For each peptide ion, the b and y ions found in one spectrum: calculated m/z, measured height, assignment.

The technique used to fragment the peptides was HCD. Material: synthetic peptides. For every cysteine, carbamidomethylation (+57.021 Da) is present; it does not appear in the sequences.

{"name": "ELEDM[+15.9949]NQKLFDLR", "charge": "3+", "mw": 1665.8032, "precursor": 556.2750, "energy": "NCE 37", "mz": [175.119,243.134,275.653,288.203,396.242,403.230,460.272,517.293,550.298,590.811,648.324,663.382,712.846,791.477,919.536,1033.579], "h": [12,3,1,100,2,10,1,2,23,3,4,24,3,12,4,3], "ion": ["y1","b2","y4²⁺","y2","y6²⁺","y3","y7²⁺","y8²⁺","y4","y9²⁺","y10²⁺","y5","y11²⁺","y6","y7","y8"]}

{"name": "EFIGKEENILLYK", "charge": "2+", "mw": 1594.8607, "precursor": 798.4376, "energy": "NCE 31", "mz": [147.113,277.118,310.176,390.202,423.260,447.224,474.227,530.769,536.344,575.319,575.329,587.311,603.840,643.853,649.428,660.382,704.361,733.916,763.471,833.404,892.514,947.447,1021.556,1060.531,1149.651,1173.615,1206.673,1286.699,1319.757,1449.762], "h": [35,91,100,9,42,4,5,13,24,17,17,5,44,2,5,55,8,18,11,5,18,15,48,30,16,21,70,14,15,4], "ion": ["y1","b2","y2","b3","y3","b4","b8²⁺","b9²⁺","y4","b5","y9²⁺","b10²⁺","y10²⁺","b11²⁺","y5","y11²⁺","b6","y12²⁺","y6","b7","y7","b8","y8","b9","y9","b10","y10","b11","y11","b12"]}

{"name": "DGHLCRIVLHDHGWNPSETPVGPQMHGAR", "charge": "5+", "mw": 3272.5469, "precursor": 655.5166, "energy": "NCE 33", "mz": [175.119,212.103,220.622,246.156,286.142,303.178,310.115,350.515,370.169,384.198,398.698,423.199,426.711,427.208,427.212,440.236,476.245,476.743,485.242,488.574,504.249,525.269,532.787,566.276,571.277,575.793,601.317,604.290,636.641,640.314,658.830,683.830,699.336,727.359,732.357,755.870,789.378,796.388,848.910,852.414,853.410,905.931,951.483,952.478,954.458,1049.531,1064.567,1201.626,1316.653], "h": [27,9,8,7,6,33,25,19,8,4,38,10,7,95,95,44,26,30,7,13,20,94,10,14,41,28,6,65,19,10,16,8,17,17,14,22,6,37,17,8,100,63,9,22,10,27,11,5,8], "ion": ["y1","b4²⁺","y4²⁺","y2","y5²⁺","y3","b3","y10³⁺","b6²⁺","y11³⁺","y7²⁺","b4","b7²⁺","y8²⁺","y12³⁺","y4","b8²⁺","y9²⁺","b12³⁺","y14³⁺","b13³⁺","y10²⁺","b9²⁺","b14³⁺","y5","y11²⁺","b10²⁺","b15³⁺","b16³⁺","y12²⁺","b11²⁺","y13²⁺","y6","b12²⁺","y14²⁺","b13²⁺","y15²⁺","y7","b14²⁺","b7","y8","b15²⁺","b8","y9","b16²⁺","y10","b9","b10","b11"]}

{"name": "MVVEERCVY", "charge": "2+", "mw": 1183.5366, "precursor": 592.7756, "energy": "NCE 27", "mz": [182.081,231.116,281.150,330.185,372.689,441.180,452.704,459.227,477.721,502.239,527.255,588.270,597.281,726.324,744.371,855.367,904.402,954.435,1003.470,1053.503], "h": [10,44,2,6,1,1,6,1,4,1,1,1,6,20,2,43,9,100,7,13], "ion": ["y1","b2","y2","b3","b6²⁺","y3","b7²⁺","b4","y7²⁺","b8²⁺","y8²⁺","b5","y4","y5","b6","y6","b7","y7","b8","y8"]}

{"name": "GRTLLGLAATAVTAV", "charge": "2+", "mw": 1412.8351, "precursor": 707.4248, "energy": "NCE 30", "mz": [118.086,189.123,214.130,290.171,356.229,389.239,391.748,427.266,428.262,460.277,477.790,513.309,541.346,561.324,562.843,598.367,613.367,648.885,711.451,782.488,853.525,954.573,1025.610,1124.679,1225.726,1296.763], "h": [14,55,2,52,4,10,31,39,9,5,71,39,24,2,19,10,69,8,46,42,58,48,100,98,25,4], "ion": ["y1","y2","b2","y3","b7²⁺","y4","b8²⁺","b9²⁺","b4","y5","b10²⁺","b11²⁺","b5","y6","b12²⁺","b6","b13²⁺","b14²⁺","b7","b8","b9","b10","b11","b12","b13","b14"]}

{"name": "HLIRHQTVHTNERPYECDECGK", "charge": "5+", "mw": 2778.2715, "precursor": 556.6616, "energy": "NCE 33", "mz": [147.113,204.134,251.150,364.165,374.881,384.636,393.230,408.563,443.754,493.208,493.288,541.626,561.818,598.911,608.234,628.331,671.345,721.787,763.031,768.265,778.809,806.045,829.333,897.862,985.569], "h": [36,76,57,100,37,22,21,25,78,82,63,21,70,25,53,29,93,50,82,54,97,37,97,31,31], "ion": ["y1","y2","b2","y3","b9³⁺","y6²⁺","b6²⁺","b10³⁺","b7²⁺","y4","b8²⁺","b13³⁺","b9²⁺","y14³⁺","y5","b15³⁺","b16³⁺","y11²⁺","b18³⁺","y6","y12²⁺","b19³⁺","y13²⁺","y14²⁺","b8"]}